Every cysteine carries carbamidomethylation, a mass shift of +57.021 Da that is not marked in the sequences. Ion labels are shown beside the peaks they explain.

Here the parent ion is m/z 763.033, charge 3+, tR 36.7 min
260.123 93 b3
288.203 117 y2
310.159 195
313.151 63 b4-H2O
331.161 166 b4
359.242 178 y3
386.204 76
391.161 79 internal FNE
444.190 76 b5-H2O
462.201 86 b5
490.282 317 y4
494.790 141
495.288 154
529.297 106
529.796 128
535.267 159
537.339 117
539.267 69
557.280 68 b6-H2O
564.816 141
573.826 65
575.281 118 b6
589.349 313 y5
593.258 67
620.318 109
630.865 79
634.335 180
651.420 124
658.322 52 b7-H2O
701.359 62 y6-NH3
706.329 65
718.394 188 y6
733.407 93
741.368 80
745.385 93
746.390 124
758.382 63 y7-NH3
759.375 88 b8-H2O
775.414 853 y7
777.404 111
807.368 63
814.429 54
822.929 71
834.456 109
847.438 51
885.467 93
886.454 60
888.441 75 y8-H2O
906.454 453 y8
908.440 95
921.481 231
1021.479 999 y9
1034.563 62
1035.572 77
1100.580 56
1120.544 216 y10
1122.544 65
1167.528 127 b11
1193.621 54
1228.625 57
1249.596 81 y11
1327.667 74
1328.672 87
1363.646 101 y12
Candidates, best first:
#1 STAAMLTTFNEVDMGEVMALR, near certain, 99%
Modified residues: none | Calculated mass: 2286.0694 Da | Share of listed intensity explained: 57% | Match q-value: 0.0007 | Measured neutral mass: 2286.077 Da

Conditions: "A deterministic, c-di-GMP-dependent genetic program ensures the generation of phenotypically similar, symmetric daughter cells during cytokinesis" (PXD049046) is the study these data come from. The analysed material came from Myxococcus xanthus. The study asks how the diguanylate cyclase DmxA is recruited to the cell division site in Myxococcus xanthus and how its cytokinesis-timed c-di-GMP burst yields phenotypically similar daughter cells. Proximity labelling with miniTurbo-tagged baits (DmxA, FtsK) versus an sfGFP-miniTurbo control was used in cephalexin-treated cells to find divisome partners. The sample: material: cells; treatment: biotin 100 µM and cephalexin 35 µg/ml; time: 4 h; medium: 1% CTT liquid medium; extract: streptavidin enrichment of biotinylated proteins, on-bead tryptic digest. Peptides were produced with trypsin as the protease. Spectra were recorded on Orbitrap Exploris 480 using HCD fragmentation.